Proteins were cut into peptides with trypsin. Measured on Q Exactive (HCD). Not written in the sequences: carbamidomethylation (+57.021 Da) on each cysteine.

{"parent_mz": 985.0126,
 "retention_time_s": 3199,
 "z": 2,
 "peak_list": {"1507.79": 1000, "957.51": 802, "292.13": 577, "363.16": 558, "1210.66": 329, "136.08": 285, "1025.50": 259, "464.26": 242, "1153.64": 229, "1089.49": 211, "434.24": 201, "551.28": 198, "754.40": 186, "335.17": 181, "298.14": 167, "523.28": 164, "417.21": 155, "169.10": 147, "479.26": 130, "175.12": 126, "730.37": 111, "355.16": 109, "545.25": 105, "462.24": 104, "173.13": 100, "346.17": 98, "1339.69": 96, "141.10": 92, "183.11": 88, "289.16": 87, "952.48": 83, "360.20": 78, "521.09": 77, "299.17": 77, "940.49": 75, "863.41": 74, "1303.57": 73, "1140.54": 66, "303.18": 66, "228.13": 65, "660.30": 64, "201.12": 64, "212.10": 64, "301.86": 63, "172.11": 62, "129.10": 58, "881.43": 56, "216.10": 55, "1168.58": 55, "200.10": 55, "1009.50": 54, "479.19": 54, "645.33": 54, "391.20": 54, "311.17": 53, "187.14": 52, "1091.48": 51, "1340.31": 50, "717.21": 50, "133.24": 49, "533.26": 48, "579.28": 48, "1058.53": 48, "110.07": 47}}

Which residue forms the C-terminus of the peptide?
Residue: arginine (R).

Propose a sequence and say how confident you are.
- AGYAVPAEGPVPPAIDFAAR - almost certain, 99%

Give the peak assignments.
136.08 imm(Y) | 141.10 internal PA-CO | 169.10 internal PA | 175.12 y1 | 292.13 b3 | 298.14 internal PAE | 335.17 a4 | 355.16 internal PAEG | 363.16 b4 | 391.20 internal GYAV | 434.24 a5 | 462.24 b5 | 464.26 y4 | 551.28 internal PAEGPV | 579.28 y5 | 754.40 y15^2 | 940.49 y9-NH3 | 957.51 y9 | 1153.64 y11 | 1210.66 y12 | 1339.69 y13 | 1507.79 y15

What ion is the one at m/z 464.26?
m/z 464.26: y4, the last 4 residues (FAAR), charge 1+.